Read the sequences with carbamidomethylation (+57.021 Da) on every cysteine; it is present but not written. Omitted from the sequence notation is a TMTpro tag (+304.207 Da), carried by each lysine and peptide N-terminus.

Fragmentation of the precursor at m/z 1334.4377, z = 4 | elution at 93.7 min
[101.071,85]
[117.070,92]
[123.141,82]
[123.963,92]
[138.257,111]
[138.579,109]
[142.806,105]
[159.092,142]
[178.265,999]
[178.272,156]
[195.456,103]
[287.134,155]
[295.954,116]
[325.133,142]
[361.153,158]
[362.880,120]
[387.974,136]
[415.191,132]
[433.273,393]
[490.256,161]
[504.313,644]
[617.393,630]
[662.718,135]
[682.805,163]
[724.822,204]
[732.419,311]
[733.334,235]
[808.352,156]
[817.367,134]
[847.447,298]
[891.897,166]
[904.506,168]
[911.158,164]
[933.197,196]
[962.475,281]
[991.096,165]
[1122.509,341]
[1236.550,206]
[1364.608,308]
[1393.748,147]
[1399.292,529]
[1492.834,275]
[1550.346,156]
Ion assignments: 504.31 b(2) | 617.39 b(3) | 1399.29 y(20)^2 | 433.27 b(1) | 1122.51 b(7) | 732.42 b(4) | 1364.61 b(9) | 847.45 b(5) | 962.48 b(6) | 1236.55 b(8) | 933.20 y(20)^3 | 991.10 y(12)^2 | 361.15 internal QMT | 287.13 y(2)-NH3 | 159.09 imm W | 415.19 internal QTGQ | 101.07 imm Q
Possible identities:
* QAIDDDCNQTGQMTAGLLDWPQGTFASQVTLEGDKVKVER 90%
Mods: only the fixed ones
Calculated monoisotopic mass: 5333.7118 Da
Precursor error: +1.9 ppm
Matched intensity: 52%
Bond coverage: 11 of 39
Residues whose order the peaks leave open: T10-W20, P21-Q28, V29-R40

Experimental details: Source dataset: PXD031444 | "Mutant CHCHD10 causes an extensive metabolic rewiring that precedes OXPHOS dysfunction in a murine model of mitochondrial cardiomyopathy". The biological source of the sample is Mus musculus. The sample: material: heart. The proteins underwent trypsin digestion. The fragmentation method was HCD, and the measurements were made on Orbitrap Fusion Lumos.